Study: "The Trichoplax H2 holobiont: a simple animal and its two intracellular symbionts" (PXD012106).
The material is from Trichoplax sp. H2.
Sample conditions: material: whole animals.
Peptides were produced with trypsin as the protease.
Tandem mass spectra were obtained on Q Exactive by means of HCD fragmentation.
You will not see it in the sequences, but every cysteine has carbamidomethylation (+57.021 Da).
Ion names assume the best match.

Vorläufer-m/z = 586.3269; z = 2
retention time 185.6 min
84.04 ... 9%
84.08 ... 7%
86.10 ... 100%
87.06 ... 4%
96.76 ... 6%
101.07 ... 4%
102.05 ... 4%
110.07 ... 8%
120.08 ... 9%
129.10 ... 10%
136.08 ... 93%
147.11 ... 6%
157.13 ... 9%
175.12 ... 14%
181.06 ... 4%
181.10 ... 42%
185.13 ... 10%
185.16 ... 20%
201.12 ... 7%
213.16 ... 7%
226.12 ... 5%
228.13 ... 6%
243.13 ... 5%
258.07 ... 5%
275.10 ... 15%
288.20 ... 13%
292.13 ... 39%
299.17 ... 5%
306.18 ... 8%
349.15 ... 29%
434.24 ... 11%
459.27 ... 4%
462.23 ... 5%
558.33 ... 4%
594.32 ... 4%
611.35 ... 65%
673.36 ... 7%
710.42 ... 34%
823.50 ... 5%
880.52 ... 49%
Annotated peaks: 175.12 [y1], 288.20 [y2], 611.35 [y5], 306.18 [y5²⁺], 710.42 [y6], 823.50 [y7], 880.52 [y8], 292.13 [b2], 349.15 [b3], 462.23 [b4], 594.32 [y5-NH3], 275.10 [b2-NH3], 434.24 [a4], 185.16 [IV-CO internal], 213.16 [IV internal], 243.13 [EL internal], 299.17 [QGI internal], 84.04 [imm. E-H2O], 86.10 [imm. L/I], 101.07 [imm. Q], 102.05 [imm. E], 136.08 [imm. Y]
Top hit: YQGIVPPELR - near certain
Elemental formula: C54H86N14O15
Matched intensity: 78%
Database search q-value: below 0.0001
Order taken from the database: Y1-Q2, P6-E8